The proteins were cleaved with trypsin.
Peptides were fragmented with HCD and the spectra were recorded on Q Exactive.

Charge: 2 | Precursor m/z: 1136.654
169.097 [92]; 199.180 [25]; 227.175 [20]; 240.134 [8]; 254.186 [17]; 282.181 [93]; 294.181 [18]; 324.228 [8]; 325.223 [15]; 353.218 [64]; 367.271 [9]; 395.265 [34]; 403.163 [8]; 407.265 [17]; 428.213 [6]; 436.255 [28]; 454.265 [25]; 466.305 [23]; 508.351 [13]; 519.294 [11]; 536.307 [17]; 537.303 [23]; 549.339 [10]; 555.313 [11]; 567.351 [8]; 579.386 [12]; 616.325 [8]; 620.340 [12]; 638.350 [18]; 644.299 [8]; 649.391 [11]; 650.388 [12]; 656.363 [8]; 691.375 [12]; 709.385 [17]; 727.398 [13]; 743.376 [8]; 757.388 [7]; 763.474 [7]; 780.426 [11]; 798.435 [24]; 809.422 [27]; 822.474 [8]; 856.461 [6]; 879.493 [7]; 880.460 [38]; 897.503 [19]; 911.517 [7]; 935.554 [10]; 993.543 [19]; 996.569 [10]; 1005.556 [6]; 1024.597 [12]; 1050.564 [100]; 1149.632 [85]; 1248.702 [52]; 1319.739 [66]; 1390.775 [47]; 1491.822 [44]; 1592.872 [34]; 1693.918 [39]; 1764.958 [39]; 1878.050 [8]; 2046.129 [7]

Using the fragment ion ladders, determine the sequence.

Precursor neutral mass is 2271.293 Da (m/z 1136.654, charge state 2+).

Start at 19.018 (water plus a proton) and follow the y series from the C-terminus:
y2 294.181: +275.163 = a mass that would fit F + K
y3 407.265: +113.084 = L/I
y4 536.307: +129.042 = E
y5 649.391: +113.084 = L/I
y6 809.422: +160.031 = C(+57.02)
y7 880.460: +71.038 = A
y8 993.543: +113.083 = L/I
y9 1050.564: +57.021 = G
y10 1149.632: +99.068 = V
y11 1248.702: +99.070 = V
y12 1319.739: +71.037 = A
y13 1390.775: +71.036 = A
y14 1491.822: +101.047 = T
y15 1592.872: +101.050 = T
y16 1693.918: +101.046 = T
y17 1764.958: +71.040 = A
y18 1878.050: +113.092 = L/I
y20 2046.129: +168.079 = a mass that would fit A + P
What remains between the final y ion and the whole peptide (MH+)? 226.17 = perhaps L/I + L/I

b series, read from the N-terminus, starting from a proton (1.007):
b2 227.175: +226.168 = perhaps L/I + L/I
b3 324.228: +97.053 = P
b4 395.265: +71.037 = A
b5 508.351: +113.086 = L/I
b6 579.386: +71.035 = A
b ion 1024.597: +445.211 = a gap, not read here

Reading, N- to C-terminus: [gap 226.168]PALATTTAAVVGLAC(+57.02)LEL[gap 275.163] (unresolved stretches are given as masses). L stands for leucine or isoleucine, which have the same mass.

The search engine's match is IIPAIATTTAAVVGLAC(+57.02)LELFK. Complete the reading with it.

II weighs 226.168, for the gap of 226.168.
FK weighs 275.163, for the gap of 275.163.
Whole peptide: calculated 2271.291 Da, measured 2271.293.

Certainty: near certain
Fragment matches:
1050.564,y9
282.181,IPA internal
169.097,PA internal
1149.632,y10
1319.739,y12
353.218,PAIA internal
1248.702,y11
1390.775,y13
1491.822,y14
1764.958,y17
1693.918,y16
880.460,y7
1592.872,y15
395.265,b4
809.422,y6
199.180,a2
454.265,PAIAT internal
227.175,b2
993.543,y8
294.181,y2
407.265,y3
536.307,y4
508.351,b5
579.386,b6
1024.597,b11
649.391,y5
555.313,PAIATT internal
935.554,b10-H2O
367.271,a4
324.228,b3
1878.050,y18
403.163,C(+57.02)LE internal
2046.129,y20
763.474,b8-H2O